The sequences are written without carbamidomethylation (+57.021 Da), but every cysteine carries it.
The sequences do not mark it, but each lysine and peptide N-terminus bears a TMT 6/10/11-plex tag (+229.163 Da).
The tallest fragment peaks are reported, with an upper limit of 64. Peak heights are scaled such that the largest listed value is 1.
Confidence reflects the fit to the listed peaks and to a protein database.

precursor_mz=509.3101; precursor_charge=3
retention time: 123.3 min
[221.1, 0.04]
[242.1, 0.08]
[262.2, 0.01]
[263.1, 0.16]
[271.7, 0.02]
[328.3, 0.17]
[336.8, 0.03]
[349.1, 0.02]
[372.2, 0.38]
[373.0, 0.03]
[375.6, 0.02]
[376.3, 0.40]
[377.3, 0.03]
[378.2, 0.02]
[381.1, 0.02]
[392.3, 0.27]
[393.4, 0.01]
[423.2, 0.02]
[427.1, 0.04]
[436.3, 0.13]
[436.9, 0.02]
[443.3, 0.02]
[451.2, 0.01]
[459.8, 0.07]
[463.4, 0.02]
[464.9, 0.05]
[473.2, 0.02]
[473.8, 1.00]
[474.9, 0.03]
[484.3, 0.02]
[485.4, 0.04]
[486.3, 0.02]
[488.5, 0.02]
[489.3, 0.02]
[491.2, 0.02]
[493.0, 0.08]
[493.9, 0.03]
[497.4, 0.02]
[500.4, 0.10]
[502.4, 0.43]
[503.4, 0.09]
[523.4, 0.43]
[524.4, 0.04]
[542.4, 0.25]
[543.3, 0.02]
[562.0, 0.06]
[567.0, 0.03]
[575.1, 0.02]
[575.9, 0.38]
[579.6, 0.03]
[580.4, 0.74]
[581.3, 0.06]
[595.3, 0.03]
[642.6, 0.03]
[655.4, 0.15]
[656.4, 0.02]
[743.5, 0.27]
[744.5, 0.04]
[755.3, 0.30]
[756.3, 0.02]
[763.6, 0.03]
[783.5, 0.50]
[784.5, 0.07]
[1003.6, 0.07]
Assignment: NVVLQYGFK
Assignment confidence: almost certain, 99%
Not ruled out: none close
Molecular formula: C67[13C]8H118N14[15N]2O17 | Calculated monoisotopic mass: 1524.9070 Da | Share of listed intensity explained: 78% | Organism: Homo sapiens
Fragment annotation: b4²⁺ 328.3; y4²⁺ 372.2; y1 376.3; y1 M+1 377.3; b5²⁺ 392.3; y5²⁺ 436.3; b2 443.3; b6-H2O²⁺ 464.9; b6²⁺ 473.8; y6²⁺ 493.0; b7²⁺ 502.4; y2 523.4; b3 542.4; b3 M+1 543.3; b8²⁺ 575.9; y3 580.4; y3 M+1 581.3; b4 655.4; b4 M+1 656.4; y4 743.5; y4 M+1 744.5; b5 783.5; b5 M+1 784.5; b7 1003.6

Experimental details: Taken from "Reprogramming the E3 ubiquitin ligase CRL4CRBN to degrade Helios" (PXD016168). Biological source: Homo sapiens. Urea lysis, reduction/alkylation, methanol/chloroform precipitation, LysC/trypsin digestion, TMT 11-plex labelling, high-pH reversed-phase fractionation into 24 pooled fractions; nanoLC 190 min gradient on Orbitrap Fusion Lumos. Sample conditions: run type: fraction series; strain: Jurkat; material: cells; health: T-cell acute lymphoblastic leukemia cell line; time: 4 hours; tmt channels: vehicle (DMSO) x3, ALV1 1 µM, ALV2 1 µM; fraction: 9. Enzyme used for proteolysis: trypsin. Tandem mass spectra were obtained on Orbitrap Fusion Lumos by means of CID fragmentation. Low-resolution MS/MS; allow 0.5 m/z on fragment masses.